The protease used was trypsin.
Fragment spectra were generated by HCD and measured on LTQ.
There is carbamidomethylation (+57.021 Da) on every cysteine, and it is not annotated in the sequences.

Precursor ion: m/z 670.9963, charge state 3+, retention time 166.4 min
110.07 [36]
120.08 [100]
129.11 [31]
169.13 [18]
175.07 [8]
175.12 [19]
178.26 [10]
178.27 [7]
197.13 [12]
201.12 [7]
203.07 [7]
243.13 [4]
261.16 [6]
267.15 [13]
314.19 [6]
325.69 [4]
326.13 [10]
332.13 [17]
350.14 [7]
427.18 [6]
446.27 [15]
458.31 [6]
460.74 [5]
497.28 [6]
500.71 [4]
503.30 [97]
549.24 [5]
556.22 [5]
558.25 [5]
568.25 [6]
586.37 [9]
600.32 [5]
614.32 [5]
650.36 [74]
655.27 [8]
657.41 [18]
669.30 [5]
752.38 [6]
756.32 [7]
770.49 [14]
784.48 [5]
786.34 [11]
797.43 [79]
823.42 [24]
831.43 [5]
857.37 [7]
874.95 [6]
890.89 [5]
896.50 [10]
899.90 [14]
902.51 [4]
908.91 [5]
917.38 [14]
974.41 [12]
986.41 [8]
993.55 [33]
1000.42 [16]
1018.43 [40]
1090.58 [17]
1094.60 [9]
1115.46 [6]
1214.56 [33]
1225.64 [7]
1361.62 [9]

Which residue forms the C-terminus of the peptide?
Arginine, symbol R.

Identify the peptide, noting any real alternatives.
DSFLEGHMTPVFFGSALR (very strong)

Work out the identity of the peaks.
120.08 [imm(F)] | 503.30 [y5] | 797.43 [y7] | 650.36 [y6] | 1018.43 [b9] | 110.07 [imm(H)] | 993.55 [y9] | 1214.56 [b11] | 175.12 [y1] | 169.13 [internal PV-28] | 332.13 [b3-18] | 1000.42 [b9-18] | 446.27 [y4] | 917.38 [b8] | 197.13 [internal PV] | 786.34 [b7] | 896.50 [y8] | 326.13 [internal GHM] | 1094.60 [y10] | 1361.62 [b12] | 175.07 [a2] | 350.14 [b3] | 203.07 [b2] | 1225.64 [y11] | 427.18 [internal GHMT] | 497.28 [y9^2] | 549.24 [b10-18^2] | 831.43 [y15^2] | 558.25 [b10^2] | 500.71 [b9-18^2] | 243.13 [internal LE] | 325.69 [y6^2]

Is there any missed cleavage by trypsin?
None present.